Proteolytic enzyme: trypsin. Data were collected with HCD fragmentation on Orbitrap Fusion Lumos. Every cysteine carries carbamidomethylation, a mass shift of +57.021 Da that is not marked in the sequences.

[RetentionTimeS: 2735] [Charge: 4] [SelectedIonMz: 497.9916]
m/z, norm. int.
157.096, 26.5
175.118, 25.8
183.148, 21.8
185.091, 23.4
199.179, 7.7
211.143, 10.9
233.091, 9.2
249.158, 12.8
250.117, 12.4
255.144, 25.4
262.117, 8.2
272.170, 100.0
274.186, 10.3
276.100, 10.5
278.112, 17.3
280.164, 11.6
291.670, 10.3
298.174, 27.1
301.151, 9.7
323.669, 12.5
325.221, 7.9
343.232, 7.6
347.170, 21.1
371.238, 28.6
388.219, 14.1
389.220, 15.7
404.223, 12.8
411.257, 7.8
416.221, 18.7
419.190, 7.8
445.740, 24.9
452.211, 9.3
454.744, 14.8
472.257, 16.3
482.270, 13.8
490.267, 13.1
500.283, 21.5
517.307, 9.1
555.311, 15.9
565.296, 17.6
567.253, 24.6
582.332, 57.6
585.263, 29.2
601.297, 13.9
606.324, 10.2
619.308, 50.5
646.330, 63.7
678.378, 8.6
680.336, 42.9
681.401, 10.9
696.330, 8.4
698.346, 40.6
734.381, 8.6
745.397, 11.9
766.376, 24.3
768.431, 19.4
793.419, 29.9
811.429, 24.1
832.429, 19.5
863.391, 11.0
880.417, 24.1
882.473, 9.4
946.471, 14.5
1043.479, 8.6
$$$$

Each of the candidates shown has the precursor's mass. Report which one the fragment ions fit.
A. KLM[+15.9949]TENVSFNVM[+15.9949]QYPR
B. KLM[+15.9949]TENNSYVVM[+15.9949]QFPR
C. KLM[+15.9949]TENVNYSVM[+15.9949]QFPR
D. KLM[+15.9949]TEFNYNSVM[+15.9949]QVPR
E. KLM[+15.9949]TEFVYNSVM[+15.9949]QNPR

D, namely KLM[+15.9949]TEFNYNSVM[+15.9949]QVPR.

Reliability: near certain, 99%
Assigned peaks:
y1 175.118
y2-NH3 255.144
y2 272.170
y5-CH4SO²⁺ 291.670
b5-H2O²⁺ 301.151
y5²⁺ 323.669
b3-CH4SO 325.221
y3 371.238
b3 389.220
b4-H2O 472.257
y4-NH3 482.270
b4 490.267
b5-CH4SO 555.311
y5-CH4SO 582.332
b5-H2O 601.297
b5 619.308
y5 646.330
y6-CH4SO 681.401
y6 745.397
b6 766.376
y7-CH4SO 768.431
y7 832.429
b7-NH3 863.391
b7 880.417
y8-CH4SO 882.473
y8 946.471
b8 1043.479